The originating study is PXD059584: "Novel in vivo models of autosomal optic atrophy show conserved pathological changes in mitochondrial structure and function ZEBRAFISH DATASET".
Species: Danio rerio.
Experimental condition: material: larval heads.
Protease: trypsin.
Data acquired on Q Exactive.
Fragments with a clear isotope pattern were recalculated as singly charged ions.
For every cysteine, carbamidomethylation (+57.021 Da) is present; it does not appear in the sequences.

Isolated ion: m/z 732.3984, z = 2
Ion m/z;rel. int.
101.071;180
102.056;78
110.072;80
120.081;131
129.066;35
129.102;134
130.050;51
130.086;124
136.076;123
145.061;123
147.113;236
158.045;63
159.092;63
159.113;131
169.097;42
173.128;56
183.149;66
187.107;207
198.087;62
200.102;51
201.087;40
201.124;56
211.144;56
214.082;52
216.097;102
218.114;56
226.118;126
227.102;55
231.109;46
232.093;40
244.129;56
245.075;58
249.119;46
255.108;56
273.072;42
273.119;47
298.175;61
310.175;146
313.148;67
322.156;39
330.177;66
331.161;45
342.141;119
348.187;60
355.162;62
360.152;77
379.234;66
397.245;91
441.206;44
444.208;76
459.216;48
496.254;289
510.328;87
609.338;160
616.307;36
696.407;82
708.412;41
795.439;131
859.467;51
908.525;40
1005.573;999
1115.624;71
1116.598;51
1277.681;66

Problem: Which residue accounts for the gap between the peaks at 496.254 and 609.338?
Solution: The observed gap, 113.084, agrees with the residue mass of leucine or isoleucine (L/I), 113.084.

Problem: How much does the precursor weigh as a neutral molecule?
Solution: 1462.782 Da; that is (m/z − 1.00728) times 2.

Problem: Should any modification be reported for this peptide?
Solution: Nope.

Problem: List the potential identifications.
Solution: VSGSQPLSVIWYK
Probability: 0.99

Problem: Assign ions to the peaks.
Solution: 147.113 -> y1; 310.175 -> y2; 496.254 -> y3; 609.338 -> y4; 708.412 -> y5; 795.439 -> y6; 908.525 -> y7; 1005.573 -> y8; 1277.681 -> y11; 187.107 -> b2; 244.129 -> b3; 331.161 -> b4; 459.216 -> b5; 129.102 -> y1-H2O; 130.086 -> y1-NH3; 1115.624 -> y9-H2O; 1116.598 -> y9-NH3; 169.097 -> b2-H2O; 226.118 -> b3-H2O; 313.148 -> b4-H2O; 441.206 -> b5-H2O; 159.113 -> a2; 145.061 -> int SG; 173.128 -> int LS-CO; 183.149 -> int PL-CO; 198.087 -> int SQ-H2O; 201.124 -> int LS; 211.144 -> int PL; 214.082 -> int SGS-H2O; 216.097 -> int SQ; 232.093 -> int SGS; 255.108 -> int GSQ-H2O; 273.119 -> int GSQ; 298.175 -> int PLS; 360.152 -> int SGSQ; 397.245 -> int PLSV; 510.328 -> int PLSVI; 696.407 -> int PLSVIW; 101.071 -> immonium Q; 136.076 -> immonium Y; 159.092 -> immonium W